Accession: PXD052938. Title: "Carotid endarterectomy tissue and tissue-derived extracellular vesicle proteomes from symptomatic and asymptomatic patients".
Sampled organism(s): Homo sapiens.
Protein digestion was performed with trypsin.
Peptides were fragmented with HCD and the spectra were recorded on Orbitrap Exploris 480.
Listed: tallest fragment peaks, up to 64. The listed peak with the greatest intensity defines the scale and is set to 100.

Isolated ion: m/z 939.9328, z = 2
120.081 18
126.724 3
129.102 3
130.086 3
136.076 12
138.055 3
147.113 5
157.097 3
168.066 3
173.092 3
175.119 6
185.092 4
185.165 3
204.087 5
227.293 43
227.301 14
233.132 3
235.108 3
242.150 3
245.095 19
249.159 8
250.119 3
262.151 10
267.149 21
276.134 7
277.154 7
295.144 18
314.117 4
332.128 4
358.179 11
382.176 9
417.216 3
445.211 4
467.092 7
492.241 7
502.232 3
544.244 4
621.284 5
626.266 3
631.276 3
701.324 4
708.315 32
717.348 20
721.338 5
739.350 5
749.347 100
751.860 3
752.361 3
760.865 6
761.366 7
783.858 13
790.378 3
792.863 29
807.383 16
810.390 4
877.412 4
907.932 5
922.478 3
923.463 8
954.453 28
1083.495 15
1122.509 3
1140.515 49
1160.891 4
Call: FFSPM[Oxidation]LGEFVSETESR, fairly confident, 95% / FFSP[Oxidation]MLGEFVSETESR, doubtful, 5%
Localization is not certain.
Modified residues: oxidation on M5 | Molecular formula: C84H123N19O28S | Mass error: +0.3 ppm | Explained intensity: 73% | Protein match: Fibrinogen alpha chain (FGA, P02671) | Neutral mass: 1877.851 Da
Peak annotations (top candidate): 120.081 immonium F | 157.097 int(SP-CO) | 175.119 y1 | 185.092 int(SP) | 235.108 int(FS) | 245.095 int(PM[Oxidation]) | 262.151 y2 | 267.149 a2 | 295.144 b2 | 314.117 int(SPM[Oxidation]-H2O) | 332.128 int(SPM[Oxidation]) | 358.179 int(PM[Oxidation]L) | 382.176 b3 | 445.211 int(SPM[Oxidation]L) | 492.241 y4 | 544.244 int(PM[Oxidation]LGE) | 621.284 y5 | 626.266 b5 | 708.315 y6 | 717.348 y13-CH4SO^2 | 721.338 b6-H2O | 739.350 b6 | 749.347 y13^2 | 760.865 y14-CH4SO^2 | 761.366 y14-CH4SO^2 13C | 783.858 y14-H2O^2 | 792.863 y14^2 | 807.383 y7 | 907.932 precursor-CH4SO^2 | 954.453 y8 | 1083.495 y9 | 1122.509 y10-H2O | 1140.515 y10